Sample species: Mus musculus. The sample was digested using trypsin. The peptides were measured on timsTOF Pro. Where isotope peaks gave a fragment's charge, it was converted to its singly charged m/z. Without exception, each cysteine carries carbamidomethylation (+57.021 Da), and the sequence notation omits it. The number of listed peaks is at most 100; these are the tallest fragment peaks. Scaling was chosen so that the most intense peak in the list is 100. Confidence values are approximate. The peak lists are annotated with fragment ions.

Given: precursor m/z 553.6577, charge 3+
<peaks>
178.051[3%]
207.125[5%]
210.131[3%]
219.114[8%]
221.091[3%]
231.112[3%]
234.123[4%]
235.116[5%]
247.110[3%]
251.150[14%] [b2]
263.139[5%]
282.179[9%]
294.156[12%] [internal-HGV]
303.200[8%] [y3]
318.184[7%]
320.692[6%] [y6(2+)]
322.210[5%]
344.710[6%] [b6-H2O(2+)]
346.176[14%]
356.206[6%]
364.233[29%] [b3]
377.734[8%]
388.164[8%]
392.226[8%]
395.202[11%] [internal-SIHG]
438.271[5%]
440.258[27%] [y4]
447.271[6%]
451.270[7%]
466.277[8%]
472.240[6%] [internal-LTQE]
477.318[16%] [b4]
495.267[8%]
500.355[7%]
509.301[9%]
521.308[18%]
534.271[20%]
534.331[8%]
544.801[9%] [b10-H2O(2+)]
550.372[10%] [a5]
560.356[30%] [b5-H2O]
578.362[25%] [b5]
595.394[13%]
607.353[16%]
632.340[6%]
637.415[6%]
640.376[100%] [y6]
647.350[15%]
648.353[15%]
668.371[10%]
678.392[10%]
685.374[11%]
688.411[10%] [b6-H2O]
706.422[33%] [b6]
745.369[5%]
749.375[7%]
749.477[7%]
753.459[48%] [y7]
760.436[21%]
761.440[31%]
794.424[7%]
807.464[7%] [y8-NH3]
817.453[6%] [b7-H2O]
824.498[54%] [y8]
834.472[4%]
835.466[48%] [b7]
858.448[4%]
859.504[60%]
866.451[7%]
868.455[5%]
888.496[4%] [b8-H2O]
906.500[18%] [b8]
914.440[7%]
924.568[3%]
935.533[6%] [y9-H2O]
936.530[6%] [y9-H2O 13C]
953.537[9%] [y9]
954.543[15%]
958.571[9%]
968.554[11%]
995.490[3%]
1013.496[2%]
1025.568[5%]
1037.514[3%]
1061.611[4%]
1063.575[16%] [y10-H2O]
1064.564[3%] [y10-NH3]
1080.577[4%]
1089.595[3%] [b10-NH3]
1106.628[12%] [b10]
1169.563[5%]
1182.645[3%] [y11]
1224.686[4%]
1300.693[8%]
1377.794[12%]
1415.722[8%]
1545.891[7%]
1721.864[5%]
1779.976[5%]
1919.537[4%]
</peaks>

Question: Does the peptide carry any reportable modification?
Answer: No.

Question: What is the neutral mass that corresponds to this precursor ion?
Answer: 1657.951 Da = 3 × (m/z − 1.00728).

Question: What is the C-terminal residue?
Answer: Lysine (K)

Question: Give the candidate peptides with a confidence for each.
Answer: LHLLTQEALSIHGVK (confidence 0.99)

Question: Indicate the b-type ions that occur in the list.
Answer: b2, b3, b4, b5, b6, b7, b8 and b10.

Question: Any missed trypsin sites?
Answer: No site was missed.

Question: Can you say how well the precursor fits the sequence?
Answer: Theoretical m/z 553.6578; mass error -0.2 ppm.